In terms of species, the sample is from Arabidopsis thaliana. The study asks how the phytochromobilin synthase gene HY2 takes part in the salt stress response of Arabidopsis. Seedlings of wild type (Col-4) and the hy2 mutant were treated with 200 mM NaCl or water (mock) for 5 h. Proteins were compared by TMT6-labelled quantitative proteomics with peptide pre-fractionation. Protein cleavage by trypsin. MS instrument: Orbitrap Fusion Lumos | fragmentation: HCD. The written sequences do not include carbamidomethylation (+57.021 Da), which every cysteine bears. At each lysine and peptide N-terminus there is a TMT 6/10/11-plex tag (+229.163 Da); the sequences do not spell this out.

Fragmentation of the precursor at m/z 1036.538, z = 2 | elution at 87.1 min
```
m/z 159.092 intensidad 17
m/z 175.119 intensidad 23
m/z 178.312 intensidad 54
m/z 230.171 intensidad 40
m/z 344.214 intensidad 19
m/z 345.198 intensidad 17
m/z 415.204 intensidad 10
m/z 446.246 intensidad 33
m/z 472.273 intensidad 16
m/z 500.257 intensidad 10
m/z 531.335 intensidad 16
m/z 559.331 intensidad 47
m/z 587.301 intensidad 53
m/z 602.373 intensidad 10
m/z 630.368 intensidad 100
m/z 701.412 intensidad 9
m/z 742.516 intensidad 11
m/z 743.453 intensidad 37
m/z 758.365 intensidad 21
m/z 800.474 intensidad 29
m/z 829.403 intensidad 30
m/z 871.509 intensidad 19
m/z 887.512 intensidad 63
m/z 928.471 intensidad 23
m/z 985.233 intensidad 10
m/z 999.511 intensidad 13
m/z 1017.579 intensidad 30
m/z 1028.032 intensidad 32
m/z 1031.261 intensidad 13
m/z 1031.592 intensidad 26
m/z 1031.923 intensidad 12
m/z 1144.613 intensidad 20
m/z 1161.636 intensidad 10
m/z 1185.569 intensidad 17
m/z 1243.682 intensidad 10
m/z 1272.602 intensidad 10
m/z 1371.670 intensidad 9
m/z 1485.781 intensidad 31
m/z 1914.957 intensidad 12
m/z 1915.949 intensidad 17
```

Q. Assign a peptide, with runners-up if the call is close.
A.
1) NQDGNAVAADSVWLLNR, probability 99%

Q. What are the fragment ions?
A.
| m/z | ion |
|---|---|
| 887.512 | y7 |
| 587.301 | b3 |
| 230.171 | tag ion |
| 1028.032 | parent-NH3++ |
| 1485.781 | y14 |
| 829.403 | b6 |
| 800.474 | y6 |
| 175.119 | y1 |
| 928.471 | b7 |
| 758.365 | b5 |
| 1144.613 | y10 |
| 344.214 | b1 |
| 1185.569 | b10 |
| 159.092 | imm(W) |
| 472.273 | b2 |
| 999.511 | b8 |
| 1243.682 | y11 |
| 1272.602 | b11 |
| 701.412 | y5 |
| 1371.670 | b12 |